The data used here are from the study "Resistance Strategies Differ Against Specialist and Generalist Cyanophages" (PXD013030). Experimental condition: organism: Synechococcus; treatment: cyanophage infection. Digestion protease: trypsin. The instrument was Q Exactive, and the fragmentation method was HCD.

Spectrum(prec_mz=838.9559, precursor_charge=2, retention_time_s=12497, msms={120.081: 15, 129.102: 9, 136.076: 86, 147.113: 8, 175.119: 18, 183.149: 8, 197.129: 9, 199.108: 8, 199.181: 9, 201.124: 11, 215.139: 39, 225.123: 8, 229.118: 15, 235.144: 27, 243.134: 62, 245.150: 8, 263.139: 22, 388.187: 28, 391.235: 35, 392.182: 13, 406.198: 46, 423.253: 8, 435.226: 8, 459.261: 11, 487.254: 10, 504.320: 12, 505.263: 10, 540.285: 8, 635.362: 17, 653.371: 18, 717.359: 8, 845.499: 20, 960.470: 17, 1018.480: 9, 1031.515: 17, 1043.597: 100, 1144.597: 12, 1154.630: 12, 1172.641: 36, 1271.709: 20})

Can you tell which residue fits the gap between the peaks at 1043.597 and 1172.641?
A difference of 129.044 is observed; it matches glutamate (E), residue mass 129.043.

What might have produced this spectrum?
ELYVEPTPIMLPFK
P(correct): 0.99
Next best: none found

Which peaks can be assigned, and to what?
y1	147.113
y3	391.235
y4	504.320
y5	635.362
y7	845.499
y7++	423.253
y9	1043.597
y10	1172.641
y11	1271.709
b2	243.134
b3	406.198
b4	505.263
y1-H2O	129.102
y10-H2O	1154.630
b2-H2O	225.123
b3-H2O	388.187
b4-H2O	487.254
a2	215.139
int(PT)	199.108
int(VE-CO)	201.124
int(VE)	229.118
int(YV-CO)	235.144
int(YV)	263.139
int(YVE)	392.182
int(PTPIM)	540.285
int(PTPIML)	653.371
imm(F)	120.081
imm(Y)	136.076

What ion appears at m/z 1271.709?
It is y11 at m/z 1271.709: the last 11 residues (VEPTPIMLPFK), charge 1+.

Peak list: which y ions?
y1, y3, y4, y5, y7, y9, y10 and y11.

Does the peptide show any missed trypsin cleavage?
None.